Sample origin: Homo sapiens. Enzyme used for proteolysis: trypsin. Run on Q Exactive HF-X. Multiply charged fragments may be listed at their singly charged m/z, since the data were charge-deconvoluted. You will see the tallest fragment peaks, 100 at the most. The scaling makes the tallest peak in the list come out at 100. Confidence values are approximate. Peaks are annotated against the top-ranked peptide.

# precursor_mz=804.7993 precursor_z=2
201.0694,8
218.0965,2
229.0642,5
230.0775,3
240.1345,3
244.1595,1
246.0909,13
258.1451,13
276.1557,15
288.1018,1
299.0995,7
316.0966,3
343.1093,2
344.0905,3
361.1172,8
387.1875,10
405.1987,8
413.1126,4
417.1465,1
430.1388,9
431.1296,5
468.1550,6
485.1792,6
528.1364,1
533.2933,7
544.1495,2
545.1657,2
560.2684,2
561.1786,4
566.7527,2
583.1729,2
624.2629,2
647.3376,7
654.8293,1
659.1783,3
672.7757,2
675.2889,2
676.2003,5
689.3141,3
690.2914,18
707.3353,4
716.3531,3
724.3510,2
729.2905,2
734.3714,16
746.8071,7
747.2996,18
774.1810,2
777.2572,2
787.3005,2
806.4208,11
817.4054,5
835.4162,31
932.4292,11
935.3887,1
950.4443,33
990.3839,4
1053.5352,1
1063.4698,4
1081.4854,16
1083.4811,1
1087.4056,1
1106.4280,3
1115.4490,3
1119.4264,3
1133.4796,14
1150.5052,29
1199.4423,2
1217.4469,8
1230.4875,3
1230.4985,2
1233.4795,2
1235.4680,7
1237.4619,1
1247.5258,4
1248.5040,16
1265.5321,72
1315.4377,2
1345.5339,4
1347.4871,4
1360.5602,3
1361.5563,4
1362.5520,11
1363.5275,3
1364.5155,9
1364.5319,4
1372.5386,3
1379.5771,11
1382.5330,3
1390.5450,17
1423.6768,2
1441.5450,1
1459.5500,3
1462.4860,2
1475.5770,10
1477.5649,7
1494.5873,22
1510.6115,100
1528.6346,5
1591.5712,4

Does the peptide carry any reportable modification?
Yes, specifically phosphorylation on S4.

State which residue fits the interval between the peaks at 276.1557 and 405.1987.
The distance between the peaks is 129.0430, which fits the residue mass of glutamate (E), 129.0426.

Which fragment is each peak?
218.10 a2 | 229.06 b2-NH3 | 230.08 internal ND | 246.09 b2 | 258.15 y2-H2O | 276.16 y2 | 343.11 b3-H2O | 344.09 b3-NH3 | 361.12 b3 | 387.19 y3-H2O | 405.20 y3 | 430.14 b4-H3PO4 | 533.29 y4 | 561.18 b5-H3PO4 | 647.34 y5 | 690.29 y12-H3PO4++ | 716.35 y6-H2O | 734.37 y6 | 774.18 b6 | 777.26 b7-H3PO4 | 817.41 y7-H2O | 835.42 y7 | 932.43 y8-H2O | 950.44 y8 | 1063.47 y9-H2O | 1081.49 y9 | 1106.43 b10-H3PO4 | 1150.51 y10-H3PO4 | 1235.47 b11-H3PO4 | 1265.53 y11-H3PO4 | 1315.44 b11-H2O | 1364.52 b12-H3PO4 | 1379.58 y12-H3PO4 | 1459.55 y12-H2O | 1462.49 b12 | 1477.56 y12

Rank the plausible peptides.
MNDS(+79.97)MDTSNKEEK, 0.99